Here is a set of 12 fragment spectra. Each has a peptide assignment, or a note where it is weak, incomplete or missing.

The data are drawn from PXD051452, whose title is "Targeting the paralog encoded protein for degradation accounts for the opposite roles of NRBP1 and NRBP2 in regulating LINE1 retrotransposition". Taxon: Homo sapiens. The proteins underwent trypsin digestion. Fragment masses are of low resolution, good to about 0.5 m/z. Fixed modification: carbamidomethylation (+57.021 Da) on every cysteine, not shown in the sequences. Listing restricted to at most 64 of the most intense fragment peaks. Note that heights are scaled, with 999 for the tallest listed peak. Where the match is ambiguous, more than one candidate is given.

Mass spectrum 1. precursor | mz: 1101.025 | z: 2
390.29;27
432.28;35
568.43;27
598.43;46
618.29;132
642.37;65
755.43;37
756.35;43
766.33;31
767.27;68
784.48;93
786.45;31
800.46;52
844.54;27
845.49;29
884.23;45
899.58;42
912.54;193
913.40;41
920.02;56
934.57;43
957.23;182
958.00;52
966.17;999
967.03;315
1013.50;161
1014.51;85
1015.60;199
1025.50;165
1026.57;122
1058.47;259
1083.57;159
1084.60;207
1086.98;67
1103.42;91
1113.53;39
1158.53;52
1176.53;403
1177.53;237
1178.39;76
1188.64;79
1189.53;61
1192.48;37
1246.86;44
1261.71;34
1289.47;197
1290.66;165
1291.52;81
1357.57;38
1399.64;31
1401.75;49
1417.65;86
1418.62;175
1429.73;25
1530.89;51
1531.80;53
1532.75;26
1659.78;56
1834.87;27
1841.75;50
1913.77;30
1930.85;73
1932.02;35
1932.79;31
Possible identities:
#1 GNVPSSELQIYTW[Dioxidation]M[Oxidation]DATLK 0.85
Molecular formula: C96H149N23O34S
Backbone bonds with an ion: 8 of 18
Measured neutral mass: 2200.035 Da
Peak assignments:
390.29;27 ?
432.28;35 y4
568.43;27 ?
598.43;46 ?
618.29;132 ?
642.37;65 ?
755.43;37 ?
756.35;43 a8
766.33;31 b8-H2O
767.27;68 b8-NH3
784.48;93 b8
786.45;31 ?
800.46;52 ?
844.54;27 ?
845.49;29 ?
884.23;45 ?
899.58;42 ?
912.54;193 b9 or y7
913.40;41 ?
920.02;56 ?
934.57;43 ?
957.23;182 y16-H2O 2+
958.00;52 ?
966.17;999 y16 2+
967.03;315 ?
1013.50;161 y8
1014.51;85 y8 iso1
1015.60;199 y17 2+
1025.50;165 b10
1026.57;122 b10 iso1
1058.47;259 ?
1083.57;159 ?
1084.60;207 ?
1086.98;67 ?
1103.42;91 ?
1113.53;39 ?
1158.53;52 y9-H2O
1176.53;403 y9
1177.53;237 y9 iso1
1178.39;76 ?
1188.64;79 b11
1189.53;61 b11 iso1
1192.48;37 ?
1246.86;44 ?
1261.71;34 a12
1289.47;197 y10 or b12
1290.66;165 ?
1291.52;81 ?
1357.57;38 ?
1399.64;31 y11-H2O
1401.75;49 ?
1417.65;86 y11
1418.62;175 ?
1429.73;25 ?
1530.89;51 y12
1531.80;53 y12 iso1
1532.75;26 ?
1659.78;56 y13
1834.87;27 ?
1841.75;50 ?
1913.77;30 ?
1930.85;73 y16
1932.02;35 y16 iso1
1932.79;31 ?

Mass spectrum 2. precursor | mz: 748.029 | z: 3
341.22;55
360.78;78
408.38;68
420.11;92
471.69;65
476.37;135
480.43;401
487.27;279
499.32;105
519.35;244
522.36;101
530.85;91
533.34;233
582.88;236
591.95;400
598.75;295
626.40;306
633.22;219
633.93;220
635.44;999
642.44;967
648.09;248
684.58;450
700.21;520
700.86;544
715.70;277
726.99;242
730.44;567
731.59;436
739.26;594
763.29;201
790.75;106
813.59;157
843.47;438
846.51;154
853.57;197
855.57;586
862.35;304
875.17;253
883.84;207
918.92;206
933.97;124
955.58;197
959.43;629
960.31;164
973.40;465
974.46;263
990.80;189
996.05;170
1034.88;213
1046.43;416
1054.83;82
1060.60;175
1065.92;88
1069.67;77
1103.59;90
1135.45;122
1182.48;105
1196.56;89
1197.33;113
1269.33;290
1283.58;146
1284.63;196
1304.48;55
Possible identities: none found
Measured neutral mass: 2241.065 Da

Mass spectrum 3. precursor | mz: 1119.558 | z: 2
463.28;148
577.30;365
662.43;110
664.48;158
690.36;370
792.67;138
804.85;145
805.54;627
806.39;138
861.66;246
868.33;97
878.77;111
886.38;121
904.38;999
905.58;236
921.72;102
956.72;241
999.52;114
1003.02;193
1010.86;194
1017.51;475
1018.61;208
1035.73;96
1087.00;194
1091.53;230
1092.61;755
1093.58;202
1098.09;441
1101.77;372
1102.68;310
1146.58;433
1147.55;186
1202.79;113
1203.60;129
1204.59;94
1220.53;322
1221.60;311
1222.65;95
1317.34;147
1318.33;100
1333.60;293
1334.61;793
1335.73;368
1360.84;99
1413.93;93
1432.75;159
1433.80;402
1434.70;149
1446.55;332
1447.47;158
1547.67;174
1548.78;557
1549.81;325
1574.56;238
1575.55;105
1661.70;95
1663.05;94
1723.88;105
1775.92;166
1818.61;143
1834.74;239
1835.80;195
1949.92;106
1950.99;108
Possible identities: none found
Measured neutral mass: 2237.101 Da

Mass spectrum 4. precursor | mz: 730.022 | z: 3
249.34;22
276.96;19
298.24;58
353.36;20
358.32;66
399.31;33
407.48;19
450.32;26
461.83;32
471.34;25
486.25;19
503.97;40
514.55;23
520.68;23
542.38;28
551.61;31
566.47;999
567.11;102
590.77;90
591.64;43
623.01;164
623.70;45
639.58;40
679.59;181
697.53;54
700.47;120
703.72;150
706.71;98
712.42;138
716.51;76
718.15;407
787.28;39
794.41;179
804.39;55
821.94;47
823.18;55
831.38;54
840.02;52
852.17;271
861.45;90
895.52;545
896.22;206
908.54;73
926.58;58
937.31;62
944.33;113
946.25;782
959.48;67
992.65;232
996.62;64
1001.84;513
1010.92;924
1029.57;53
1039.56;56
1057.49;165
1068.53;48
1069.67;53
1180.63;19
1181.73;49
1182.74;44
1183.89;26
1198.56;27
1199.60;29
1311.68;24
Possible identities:
#1 [Delta:H(2)C(2)]-AAETSDDDLIPFGDRPTVSR 0.85
Backbone bonds with an ion: 9 of 19
Measured neutral mass: 2187.044 Da
Peak assignments:
249.34;22 ?
276.96;19 ?
298.24;58 b3
353.36;20 ?
358.32;66 y6 2+
399.31;33 b4
407.48;19 ?
450.32;26 ?
461.83;32 ?
471.34;25 ?
486.25;19 b5
503.97;40 ?
514.55;23 ?
520.68;23 ?
542.38;28 y5-NH3
551.61;31 ?
566.47;999 y10 2+
567.11;102 ?
590.77;90 ?
591.64;43 ?
623.01;164 y11 2+
623.70;45 ?
639.58;40 ?
679.59;181 y12 2+
697.53;54 ?
700.47;120 ?
703.72;150 ?
706.71;98 ?
712.42;138 ?
716.51;76 ?
718.15;407 ?
787.28;39 ?
794.41;179 y14 2+
804.39;55 ?
821.94;47 ?
823.18;55 ?
831.38;54 b8
840.02;52 ?
852.17;271 y15 2+
861.45;90 ?
895.52;545 y16 2+
896.22;206 ?
908.54;73 ?
926.58;58 ?
937.31;62 ?
944.33;113 b9
946.25;782 y17 2+
959.48;67 ?
992.65;232 ?
996.62;64 ?
1001.84;513 y18-H2O 2+ or y18-NH3 2+
1010.92;924 y18 2+
1029.57;53 ?
1039.56;56 b10-H2O
1057.49;165 b10
1068.53;48 ?
1069.67;53 ?
1180.63;19 ?
1181.73;49 ?
1182.74;44 ?
1183.89;26 ?
1198.56;27 ?
1199.60;29 ?
1311.68;24 ?

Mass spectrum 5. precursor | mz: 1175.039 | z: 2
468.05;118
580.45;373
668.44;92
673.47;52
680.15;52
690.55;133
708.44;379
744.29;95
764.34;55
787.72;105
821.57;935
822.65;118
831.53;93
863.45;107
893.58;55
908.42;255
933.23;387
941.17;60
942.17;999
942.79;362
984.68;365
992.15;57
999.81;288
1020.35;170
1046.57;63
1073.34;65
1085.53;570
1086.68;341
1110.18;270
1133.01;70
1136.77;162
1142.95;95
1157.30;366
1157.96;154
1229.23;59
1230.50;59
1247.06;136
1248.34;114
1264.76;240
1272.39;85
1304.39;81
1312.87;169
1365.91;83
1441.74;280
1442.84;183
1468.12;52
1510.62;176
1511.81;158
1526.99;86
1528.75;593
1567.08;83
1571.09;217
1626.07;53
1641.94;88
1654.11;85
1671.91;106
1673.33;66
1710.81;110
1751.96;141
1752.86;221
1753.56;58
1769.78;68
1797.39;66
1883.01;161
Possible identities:
#1 GFFDPNTEENLTYLQLM[Dioxidation]ER 0.85
Molecular formula: C103H153N25O36S
Backbone bonds with an ion: 13 of 18
Measured neutral mass: 2348.063 Da
Peak assignments:
468.05;118 ?
580.45;373 y4
668.44;92 ?
673.47;52 ?
680.15;52 ?
690.55;133 y5-H2O
708.44;379 y5
744.29;95 ?
764.34;55 ?
787.72;105 ?
821.57;935 y6
822.65;118 y6 iso1
831.53;93 ?
863.45;107 ?
893.58;55 y14 2+
908.42;255 b8
933.23;387 y15-H2O 2+
941.17;60 ?
942.17;999 y15 2+
942.79;362 ?
984.68;365 y7
992.15;57 ?
999.81;288 y16 2+
1020.35;170 ?
1046.57;63 ?
1073.34;65 y17 2+
1085.53;570 y8
1086.68;341 y8 iso1
1110.18;270 ?
1133.01;70 ?
1136.77;162 ?
1142.95;95 ?
1157.30;366 ?
1157.96;154 ?
1229.23;59 ?
1230.50;59 ?
1247.06;136 ?
1248.34;114 ?
1264.76;240 b11
1272.39;85 ?
1304.39;81 ?
1312.87;169 y10
1365.91;83 b12
1441.74;280 y11
1442.84;183 y11 iso1
1468.12;52 ?
1510.62;176 b13-H2O
1511.81;158 ?
1526.99;86 ?
1528.75;593 b13
1567.08;83 ?
1571.09;217 y12
1626.07;53 ?
1641.94;88 b14
1654.11;85 ?
1671.91;106 y13
1673.33;66 ?
1710.81;110 ?
1751.96;141 b15-H2O
1752.86;221 b15-NH3
1753.56;58 ?
1769.78;68 b15
1797.39;66 ?
1883.01;161 y15 or b16

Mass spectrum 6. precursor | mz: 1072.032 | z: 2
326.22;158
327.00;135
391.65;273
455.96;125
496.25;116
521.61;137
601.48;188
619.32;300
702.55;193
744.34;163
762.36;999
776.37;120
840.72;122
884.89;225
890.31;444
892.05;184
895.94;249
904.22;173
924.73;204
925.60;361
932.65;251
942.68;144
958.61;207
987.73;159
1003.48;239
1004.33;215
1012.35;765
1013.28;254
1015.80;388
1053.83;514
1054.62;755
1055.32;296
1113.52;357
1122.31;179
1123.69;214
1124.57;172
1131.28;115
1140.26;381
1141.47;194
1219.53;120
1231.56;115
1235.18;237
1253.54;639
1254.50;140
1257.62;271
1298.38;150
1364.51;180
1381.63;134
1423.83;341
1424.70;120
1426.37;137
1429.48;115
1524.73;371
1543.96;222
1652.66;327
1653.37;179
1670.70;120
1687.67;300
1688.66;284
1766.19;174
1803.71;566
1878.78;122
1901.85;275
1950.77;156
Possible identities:
#1 LQVDYTGLIQSYE[Methyl]QNETK 0.75
#2 LQVDYTGLIQSYEQNE[Methyl]TK 0.10
Measured neutral mass: 2142.049 Da
Peak assignments for the leading candidate:
326.22;158 ?
327.00;135 ?
391.65;273 ?
455.96;125 b4
496.25;116 ?
521.61;137 ?
601.48;188 ?
619.32;300 y5 or b5
702.55;193 ?
744.34;163 y6-H2O
762.36;999 y6
776.37;120 ?
840.72;122 ?
884.89;225 ?
890.31;444 b8
892.05;184 ?
895.94;249 ?
904.22;173 ?
924.73;204 ?
925.60;361 y7
932.65;251 ?
942.68;144 ?
958.61;207 ?
987.73;159 ?
1003.48;239 b9
1004.33;215 ?
1012.35;765 y8
1013.28;254 y8 iso1
1015.80;388 y17 2+
1053.83;514 ?
1054.62;755 ?
1055.32;296 ?
1113.52;357 b10-H2O
1122.31;179 ?
1123.69;214 ?
1124.57;172 ?
1131.28;115 ?
1140.26;381 y9
1141.47;194 ?
1219.53;120 ?
1231.56;115 ?
1235.18;237 ?
1253.54;639 y10
1254.50;140 y10 iso1
1257.62;271 ?
1298.38;150 ?
1364.51;180 b12-NH3
1381.63;134 b12
1423.83;341 y12
1424.70;120 y12 iso1
1426.37;137 ?
1429.48;115 ?
1524.73;371 y13
1543.96;222 ?
1652.66;327 b14
1653.37;179 ?
1670.70;120 y14-NH3
1687.67;300 y14
1688.66;284 y14 iso1
1766.19;174 ?
1803.71;566 ?
1878.78;122 b16-NH3
1901.85;275 y16
1950.77;156 ?

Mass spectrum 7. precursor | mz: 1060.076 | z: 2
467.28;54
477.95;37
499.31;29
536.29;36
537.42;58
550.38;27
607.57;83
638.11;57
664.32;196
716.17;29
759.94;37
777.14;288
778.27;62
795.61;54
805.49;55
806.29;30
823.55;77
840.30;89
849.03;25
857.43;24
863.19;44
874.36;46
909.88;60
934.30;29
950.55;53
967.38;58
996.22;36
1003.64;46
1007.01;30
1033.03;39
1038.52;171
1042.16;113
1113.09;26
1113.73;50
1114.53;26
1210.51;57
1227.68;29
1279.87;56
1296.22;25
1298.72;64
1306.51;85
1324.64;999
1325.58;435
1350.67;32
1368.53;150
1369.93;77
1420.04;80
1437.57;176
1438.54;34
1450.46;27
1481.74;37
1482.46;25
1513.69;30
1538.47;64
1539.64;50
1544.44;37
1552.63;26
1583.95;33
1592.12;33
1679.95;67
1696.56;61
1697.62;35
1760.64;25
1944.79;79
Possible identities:
#1 [Delta:H(2)C(2)]-LIGLSATLPNYEDVATFLR 0.65
Measured neutral mass: 2118.137 Da
Peak assignments:
467.28;54 ?
477.95;37 ?
499.31;29 ?
536.29;36 y4
537.42;58 ?
550.38;27 ?
607.57;83 ?
638.11;57 ?
664.32;196 b7-H2O
716.17;29 ?
759.94;37 ?
777.14;288 b8-H2O
778.27;62 b8-H2O iso1
795.61;54 ?
805.49;55 y14 2+
806.29;30 ?
823.55;77 ?
840.30;89 y15-H2O 2+ or y15-NH3 2+
849.03;25 y15 2+
857.43;24 ?
863.19;44 ?
874.36;46 b9-H2O
909.88;60 ?
934.30;29 ?
950.55;53 y8
967.38;58 ?
996.22;36 ?
1003.64;46 ?
1007.01;30 ?
1033.03;39 ?
1038.52;171 ?
1042.16;113 ?
1113.09;26 ?
1113.73;50 ?
1114.53;26 ?
1210.51;57 y10-NH3
1227.68;29 ?
1279.87;56 ?
1296.22;25 ?
1298.72;64 b12
1306.51;85 y11-H2O
1324.64;999 y11
1325.58;435 y11 iso1
1350.67;32 ?
1368.53;150 ?
1369.93;77 ?
1420.04;80 ?
1437.57;176 y12
1438.54;34 y12 iso1
1450.46;27 ?
1481.74;37 ?
1482.46;25 ?
1513.69;30 ?
1538.47;64 ?
1539.64;50 ?
1544.44;37 ?
1552.63;26 ?
1583.95;33 ?
1592.12;33 ?
1679.95;67 ?
1696.56;61 ?
1697.62;35 ?
1760.64;25 ?
1944.79;79 b18

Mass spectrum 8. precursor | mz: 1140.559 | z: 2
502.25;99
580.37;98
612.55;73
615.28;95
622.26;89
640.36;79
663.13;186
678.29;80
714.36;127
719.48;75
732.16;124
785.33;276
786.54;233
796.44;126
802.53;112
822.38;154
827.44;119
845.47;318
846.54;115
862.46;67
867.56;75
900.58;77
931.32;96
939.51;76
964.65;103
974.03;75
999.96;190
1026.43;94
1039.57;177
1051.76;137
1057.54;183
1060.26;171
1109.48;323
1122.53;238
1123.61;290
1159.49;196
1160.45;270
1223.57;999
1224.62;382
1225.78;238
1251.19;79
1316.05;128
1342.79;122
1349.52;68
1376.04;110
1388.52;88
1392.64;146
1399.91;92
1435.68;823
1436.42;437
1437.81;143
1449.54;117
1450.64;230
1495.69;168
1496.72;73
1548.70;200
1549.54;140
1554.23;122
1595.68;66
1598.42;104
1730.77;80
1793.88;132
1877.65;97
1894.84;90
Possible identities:
#1 SE[Methyl]LCLDLPDPPEDPVALETR 0.25
#2 SELCLD[Methyl]LPDPPEDPVALETR 0.10
Measured neutral mass: 2279.103 Da
Peak assignments for the leading candidate:
502.25;99 ?
580.37;98 ?
612.55;73 y11 2+
615.28;95 ?
622.26;89 ?
640.36;79 ?
663.13;186 ?
678.29;80 ?
714.36;127 b6-H2O
719.48;75 ?
732.16;124 b6
785.33;276 y7
786.54;233 ?
796.44;126 ?
802.53;112 ?
822.38;154 ?
827.44;119 b7-H2O
845.47;318 b7
846.54;115 b7 iso1
862.46;67 ?
867.56;75 ?
900.58;77 y8
931.32;96 ?
939.51;76 ?
964.65;103 ?
974.03;75 ?
999.96;190 ?
1026.43;94 ?
1039.57;177 b9-H2O
1051.76;137 ?
1057.54;183 b9
1060.26;171 ?
1109.48;323 y10-NH3
1122.53;238 ?
1123.61;290 ?
1159.49;196 ?
1160.45;270 ?
1223.57;999 y11
1224.62;382 y11 iso1
1225.78;238 ?
1251.19;79 ?
1316.05;128 ?
1342.79;122 ?
1349.52;68 ?
1376.04;110 ?
1388.52;88 ?
1392.64;146 ?
1399.91;92 ?
1435.68;823 y13
1436.42;437 ?
1437.81;143 ?
1449.54;117 ?
1450.64;230 ?
1495.69;168 b13
1496.72;73 b13 iso1
1548.70;200 y14
1549.54;140 y14 iso1
1554.23;122 ?
1595.68;66 ?
1598.42;104 ?
1730.77;80 ?
1793.88;132 ?
1877.65;97 ?
1894.84;90 ?

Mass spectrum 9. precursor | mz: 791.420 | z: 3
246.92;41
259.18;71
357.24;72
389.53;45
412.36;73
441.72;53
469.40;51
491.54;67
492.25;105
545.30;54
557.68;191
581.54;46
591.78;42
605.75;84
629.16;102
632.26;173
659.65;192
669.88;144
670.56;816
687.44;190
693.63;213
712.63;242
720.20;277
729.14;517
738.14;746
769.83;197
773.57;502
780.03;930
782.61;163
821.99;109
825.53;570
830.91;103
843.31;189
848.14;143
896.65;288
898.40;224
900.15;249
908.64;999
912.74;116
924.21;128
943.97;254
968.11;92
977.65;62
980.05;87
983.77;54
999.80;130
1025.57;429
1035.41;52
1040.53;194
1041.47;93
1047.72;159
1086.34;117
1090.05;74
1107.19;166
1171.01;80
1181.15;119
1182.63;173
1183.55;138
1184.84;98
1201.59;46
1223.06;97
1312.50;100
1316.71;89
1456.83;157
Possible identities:
#1 [Acetyl]-AAREELLAEFGSGTLDLPALTR 0.35
Measured neutral mass: 2371.238 Da
Peak assignments:
246.92;41 ?
259.18;71 y2-NH3
357.24;72 ?
389.53;45 y3
412.36;73 ?
441.72;53 ?
469.40;51 ?
491.54;67 ?
492.25;105 ?
545.30;54 ?
557.68;191 y5
581.54;46 b5-H2O
591.78;42 ?
605.75;84 ?
629.16;102 ?
632.26;173 ?
659.65;192 ?
669.88;144 ?
670.56;816 y6
687.44;190 b13 2+
693.63;213 ?
712.63;242 b6
720.20;277 ?
729.14;517 b14-H2O 2+
738.14;746 b14 2+
769.83;197 ?
773.57;502 ?
780.03;930 ?
782.61;163 ?
821.99;109 ?
825.53;570 b7
830.91;103 y16 2+
843.31;189 b16-H2O 2+
848.14;143 ?
896.65;288 b8
898.40;224 ?
900.15;249 ?
908.64;999 b17 2+
912.74;116 ?
924.21;128 ?
943.97;254 ?
968.11;92 ?
977.65;62 ?
980.05;87 ?
983.77;54 b19-H2O 2+
999.80;130 y9
1025.57;429 b9
1035.41;52 ?
1040.53;194 ?
1041.47;93 ?
1047.72;159 ?
1086.34;117 ?
1090.05;74 ?
1107.19;166 ?
1171.01;80 ?
1181.15;119 ?
1182.63;173 ?
1183.55;138 ?
1184.84;98 ?
1201.59;46 ?
1223.06;97 ?
1312.50;100 ?
1316.71;89 b12
1456.83;157 b14-H2O

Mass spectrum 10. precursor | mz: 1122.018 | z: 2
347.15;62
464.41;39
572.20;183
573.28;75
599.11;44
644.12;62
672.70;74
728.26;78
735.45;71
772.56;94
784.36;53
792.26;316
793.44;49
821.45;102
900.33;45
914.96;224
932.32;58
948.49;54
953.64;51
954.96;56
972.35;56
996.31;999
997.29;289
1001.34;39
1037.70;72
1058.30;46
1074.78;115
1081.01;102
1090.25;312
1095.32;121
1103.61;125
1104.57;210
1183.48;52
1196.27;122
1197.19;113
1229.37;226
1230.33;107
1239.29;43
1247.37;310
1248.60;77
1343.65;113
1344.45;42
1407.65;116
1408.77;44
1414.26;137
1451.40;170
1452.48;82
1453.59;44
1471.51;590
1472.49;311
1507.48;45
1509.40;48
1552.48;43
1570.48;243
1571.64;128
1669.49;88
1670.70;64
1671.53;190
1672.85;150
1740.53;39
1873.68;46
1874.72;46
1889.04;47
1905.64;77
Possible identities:
#1 VAAQGFVVGAM[Oxidation]TVGM[Dioxidation]GYSMYR 0.90
Molecular formula: C97H151N25O30S3
Backbone bonds with an ion: 11 of 20
Measured neutral mass: 2242.021 Da
Peak assignments:
347.15;62 ?
464.41;39 ?
572.20;183 ?
573.28;75 ?
599.11;44 ?
644.12;62 ?
672.70;74 ?
728.26;78 ?
735.45;71 ?
772.56;94 b8
784.36;53 ?
792.26;316 ?
793.44;49 ?
821.45;102 ?
900.33;45 b10
914.96;224 ?
932.32;58 ?
948.49;54 ?
953.64;51 ?
954.96;56 ?
972.35;56 ?
996.31;999 y8
997.29;289 y8 iso1
1001.34;39 y18 2+
1037.70;72 ?
1058.30;46 ?
1074.78;115 ?
1081.01;102 ?
1090.25;312 ?
1095.32;121 y9
1103.61;125 ?
1104.57;210 ?
1183.48;52 ?
1196.27;122 y10
1197.19;113 y10 iso1
1229.37;226 b13-H2O
1230.33;107 b13-H2O iso1
1239.29;43 ?
1247.37;310 b13
1248.60;77 ?
1343.65;113 y11
1344.45;42 ?
1407.65;116 ?
1408.77;44 ?
1414.26;137 y12
1451.40;170 ?
1452.48;82 ?
1453.59;44 ?
1471.51;590 y13
1472.49;311 y13 iso1
1507.48;45 b16-NH3
1509.40;48 ?
1552.48;43 y14-H2O
1570.48;243 y14
1571.64;128 y14 iso1
1669.49;88 y15
1670.70;64 ?
1671.53;190 ?
1672.85;150 ?
1740.53;39 ?
1873.68;46 y17
1874.72;46 y17 iso1
1889.04;47 ?
1905.64;77 b19

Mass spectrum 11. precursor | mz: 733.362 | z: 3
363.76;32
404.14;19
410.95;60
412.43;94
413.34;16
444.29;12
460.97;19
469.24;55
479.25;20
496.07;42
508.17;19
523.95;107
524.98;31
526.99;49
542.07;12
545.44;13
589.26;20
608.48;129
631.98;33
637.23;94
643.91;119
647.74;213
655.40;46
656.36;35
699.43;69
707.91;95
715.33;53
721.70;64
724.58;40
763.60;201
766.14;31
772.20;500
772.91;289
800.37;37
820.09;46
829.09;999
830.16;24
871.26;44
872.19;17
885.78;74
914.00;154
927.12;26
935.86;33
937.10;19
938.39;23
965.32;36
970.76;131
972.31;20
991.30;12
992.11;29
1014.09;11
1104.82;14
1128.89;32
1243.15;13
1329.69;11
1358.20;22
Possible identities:
#1 EELGLIEQAYDNPHE[Methyl]ALSR 0.80
Measured neutral mass: 2197.064 Da
Peak assignments:
363.76;32 y6 2+
404.14;19 ?
410.95;60 ?
412.43;94 y7 2+
413.34;16 ?
444.29;12 ?
460.97;19 ?
469.24;55 y8 2+
479.25;20 ?
496.07;42 ?
508.17;19 ?
523.95;107 ?
524.98;31 ?
526.99;49 y9 2+
542.07;12 ?
545.44;13 ?
589.26;20 ?
608.48;129 y10 2+
631.98;33 ?
637.23;94 b6-H2O
643.91;119 y11 2+
647.74;213 y17 3+
655.40;46 b6
656.36;35 ?
699.43;69 ?
707.91;95 y12 2+
715.33;53 ?
721.70;64 ?
724.58;40 ?
763.60;201 y13-H2O 2+
766.14;31 ?
772.20;500 y13 2+
772.91;289 ?
800.37;37 ?
820.09;46 y14-H2O 2+
829.09;999 y14 2+
830.16;24 ?
871.26;44 ?
872.19;17 ?
885.78;74 y15 2+
914.00;154 y16 2+
927.12;26 ?
935.86;33 ?
937.10;19 ?
938.39;23 ?
965.32;36 ?
970.76;131 y17 2+
972.31;20 ?
991.30;12 ?
992.11;29 ?
1014.09;11 ?
1104.82;14 ?
1128.89;32 ?
1243.15;13 ?
1329.69;11 ?
1358.20;22 ?

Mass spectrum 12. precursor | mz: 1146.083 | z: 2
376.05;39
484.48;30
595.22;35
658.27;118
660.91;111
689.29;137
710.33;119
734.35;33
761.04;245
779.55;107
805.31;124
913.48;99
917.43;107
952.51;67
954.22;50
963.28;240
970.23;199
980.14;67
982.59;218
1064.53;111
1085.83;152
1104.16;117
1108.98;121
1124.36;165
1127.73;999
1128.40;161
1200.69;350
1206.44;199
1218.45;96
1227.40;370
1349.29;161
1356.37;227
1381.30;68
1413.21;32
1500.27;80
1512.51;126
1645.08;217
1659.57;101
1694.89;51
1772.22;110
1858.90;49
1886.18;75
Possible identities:
#1 [Delta:H(2)C(2)]-ISDGVVLFIDAAEGVM[Oxidation]LNTER 0.40
Measured neutral mass: 2290.151 Da
Peak assignments:
376.05;39 ?
484.48;30 ?
595.22;35 ?
658.27;118 ?
660.91;111 ?
689.29;137 ?
710.33;119 b7
734.35;33 ?
761.04;245 ?
779.55;107 ?
805.31;124 ?
913.48;99 ?
917.43;107 y8-H2O
952.51;67 b9-H2O
954.22;50 ?
963.28;240 ?
970.23;199 b9
980.14;67 ?
982.59;218 ?
1064.53;111 y9
1085.83;152 ?
1104.16;117 ?
1108.98;121 ?
1124.36;165 ?
1127.73;999 ?
1128.40;161 ?
1200.69;350 ?
1206.44;199 y11
1218.45;96 ?
1227.40;370 b12
1349.29;161 ?
1356.37;227 b13
1381.30;68 ?
1413.21;32 ?
1500.27;80 ?
1512.51;126 b15
1645.08;217 ?
1659.57;101 b16
1694.89;51 y15
1772.22;110 ?
1858.90;49 a18
1886.18;75 ?